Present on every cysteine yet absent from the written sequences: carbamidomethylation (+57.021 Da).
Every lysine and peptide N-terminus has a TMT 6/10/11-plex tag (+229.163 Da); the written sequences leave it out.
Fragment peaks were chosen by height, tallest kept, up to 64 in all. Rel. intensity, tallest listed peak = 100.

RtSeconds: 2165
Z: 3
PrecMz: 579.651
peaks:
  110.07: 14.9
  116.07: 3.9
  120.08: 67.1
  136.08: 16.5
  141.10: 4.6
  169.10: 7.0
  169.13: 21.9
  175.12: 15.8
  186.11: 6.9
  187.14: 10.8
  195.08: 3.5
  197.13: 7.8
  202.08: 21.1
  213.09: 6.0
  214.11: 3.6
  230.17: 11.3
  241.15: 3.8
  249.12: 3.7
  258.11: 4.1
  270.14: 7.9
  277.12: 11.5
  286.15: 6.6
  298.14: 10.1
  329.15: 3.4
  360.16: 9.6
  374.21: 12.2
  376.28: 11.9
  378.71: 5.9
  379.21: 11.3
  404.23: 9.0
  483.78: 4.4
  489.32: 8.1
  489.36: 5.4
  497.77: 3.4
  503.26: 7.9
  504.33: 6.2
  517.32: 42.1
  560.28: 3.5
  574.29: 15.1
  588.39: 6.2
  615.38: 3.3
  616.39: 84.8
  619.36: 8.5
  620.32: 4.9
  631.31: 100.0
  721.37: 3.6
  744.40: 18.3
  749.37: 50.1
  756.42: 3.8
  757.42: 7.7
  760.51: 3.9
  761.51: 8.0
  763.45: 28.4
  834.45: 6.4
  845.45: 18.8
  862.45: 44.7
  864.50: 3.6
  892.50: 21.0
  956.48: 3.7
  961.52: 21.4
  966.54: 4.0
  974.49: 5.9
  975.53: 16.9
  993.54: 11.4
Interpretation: SSLVFETIGAEAQR
Confidence: high
PTMs: only the fixed ones; Elemental formula: C73[13C]4H126N19[15N]O25; Theoretical neutral mass: 1735.9308 Da; Matched intensity: 58%; Backbone bonds with an ion: 11 of 13
Assigned peaks:
imm. F	120.08
y1	175.12
intact tag	230.17
int FE-CO	249.12
int GAE	258.11
int FE	277.12
y2-NH3	286.15
int EAQ	329.15
y3	374.21
b2	404.23
a3	489.32
y4	503.26
b3	517.32
y5	574.29
a4	588.39
b4	616.39
y6	631.31
y7	744.40
b5	763.45
y8	845.45
a6	864.50
b6	892.50
y9-H2O	956.48
y9	974.49
b7-H2O	975.53
b7	993.54

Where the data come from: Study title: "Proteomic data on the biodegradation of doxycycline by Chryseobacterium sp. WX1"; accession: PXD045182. The sample was obtained from Chryseobacterium sp. P567. Conditions of this sample: strain: WX1; material: cells; time: 24 h; medium: doxycycline degradation medium. Enzyme: trypsin. Instrument used: Orbitrap Exploris 480. Fragmentation used: HCD.